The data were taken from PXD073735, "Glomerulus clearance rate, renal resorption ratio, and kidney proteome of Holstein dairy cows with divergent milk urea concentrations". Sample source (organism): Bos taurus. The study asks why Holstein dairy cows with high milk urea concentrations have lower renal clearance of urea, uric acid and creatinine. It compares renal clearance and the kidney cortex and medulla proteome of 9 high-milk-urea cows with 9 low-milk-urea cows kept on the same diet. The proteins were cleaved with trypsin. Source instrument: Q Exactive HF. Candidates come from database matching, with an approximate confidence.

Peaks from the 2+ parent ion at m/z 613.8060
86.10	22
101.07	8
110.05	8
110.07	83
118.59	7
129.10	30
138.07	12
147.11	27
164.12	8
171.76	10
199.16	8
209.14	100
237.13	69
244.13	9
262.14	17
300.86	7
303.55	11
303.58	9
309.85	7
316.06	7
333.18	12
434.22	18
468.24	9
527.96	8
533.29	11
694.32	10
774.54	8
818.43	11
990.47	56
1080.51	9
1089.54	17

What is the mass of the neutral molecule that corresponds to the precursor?
M = (m/z − 1.00728) × 2 = 1225.597 Da.

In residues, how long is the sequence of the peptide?
12 residues in total.

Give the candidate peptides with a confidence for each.
HVGDLGN[Deamidated]VTADK (prob. 0.95)

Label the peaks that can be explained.
- y1, 147.11
- y2, 262.14
- y3, 333.18
- y4, 434.22
- y5, 533.29
- y8, 818.43
- y10, 990.47
- y11, 1089.54
- b2, 237.13
- b7, 694.32
- b11, 1080.51
- y1-H2O, 129.10
- y2-H2O, 244.13
- a2, 209.14
- Imm-L/I, 86.10
- Imm-H, 110.07

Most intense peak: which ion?
m/z 209.14 is a2: the first 2 residues (HV), charge 1+, minus CO.

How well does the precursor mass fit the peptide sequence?
Using the theoretical m/z of 613.8042, one obtains an error of +2.9 ppm.

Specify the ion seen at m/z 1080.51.
m/z 1080.51 is due to b11, that is, the first 11 residues (HVGDLGNVTAD), charge 1+.

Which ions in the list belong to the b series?
b2, b7 and b11.